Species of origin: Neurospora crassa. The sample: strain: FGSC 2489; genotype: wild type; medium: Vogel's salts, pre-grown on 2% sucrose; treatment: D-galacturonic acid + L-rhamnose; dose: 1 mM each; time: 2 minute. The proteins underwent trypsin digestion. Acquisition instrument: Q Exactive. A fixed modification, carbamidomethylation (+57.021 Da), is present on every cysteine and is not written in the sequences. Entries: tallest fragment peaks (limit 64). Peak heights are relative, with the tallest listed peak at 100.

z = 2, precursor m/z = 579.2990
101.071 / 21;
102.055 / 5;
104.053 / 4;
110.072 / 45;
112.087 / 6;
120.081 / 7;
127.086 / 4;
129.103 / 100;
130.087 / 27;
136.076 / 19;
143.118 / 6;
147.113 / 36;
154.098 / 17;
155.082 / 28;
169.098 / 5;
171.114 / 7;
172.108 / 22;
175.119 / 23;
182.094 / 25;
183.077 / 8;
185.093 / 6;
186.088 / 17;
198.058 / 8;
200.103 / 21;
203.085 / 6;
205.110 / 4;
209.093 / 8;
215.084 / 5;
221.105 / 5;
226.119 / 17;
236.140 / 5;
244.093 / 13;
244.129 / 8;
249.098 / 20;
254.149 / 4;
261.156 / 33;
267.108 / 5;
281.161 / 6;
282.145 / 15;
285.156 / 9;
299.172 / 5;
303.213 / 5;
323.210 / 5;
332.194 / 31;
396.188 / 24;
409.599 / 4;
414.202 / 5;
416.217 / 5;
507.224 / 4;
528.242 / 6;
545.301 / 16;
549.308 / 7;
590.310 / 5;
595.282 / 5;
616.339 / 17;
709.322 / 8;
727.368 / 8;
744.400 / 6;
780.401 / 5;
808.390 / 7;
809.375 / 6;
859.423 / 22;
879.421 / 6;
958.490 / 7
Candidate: QAVDQANVANK 0.99
Mods: none; Monoisotopic mass: 1156.5836 Da; Backbone bonds with an ion: 8 of 10; Protein: 5'-3' exoribonuclease 2 (exr-1, Q8WZX5); Protein positions: 483-493; Protein's organism: Neurospora crassa; Residues whose order the peaks leave open: Q1-A2, N7-V8
Annotation:
101.071 → a1+
129.103 → y1-H2O+
130.087 → y1-NH3+
143.118 → int(AV-CO)
147.113 → y1+
171.114 → int(AV)
172.108 → a2+
182.094 → b2-H2O+
183.077 → b2-NH3+
186.088 → int(AN)
200.103 → b2+
244.093 → int(DQ)
244.129 → y2-NH3+
261.156 → y2+
281.161 → b3-H2O+
282.145 → b3-NH3+
285.156 → int(ANV)
299.172 → b3+
332.194 → y3+
396.188 → b4-H2O+
414.202 → b4+
545.301 → y5+
595.282 → b6-H2O+
616.339 → y6+
709.322 → b7-H2O+
727.368 → y7-NH3+
744.400 → y7+
808.390 → b8-H2O+
809.375 → b8-NH3+
859.423 → y8+
879.421 → b9-H2O+
958.490 → y9+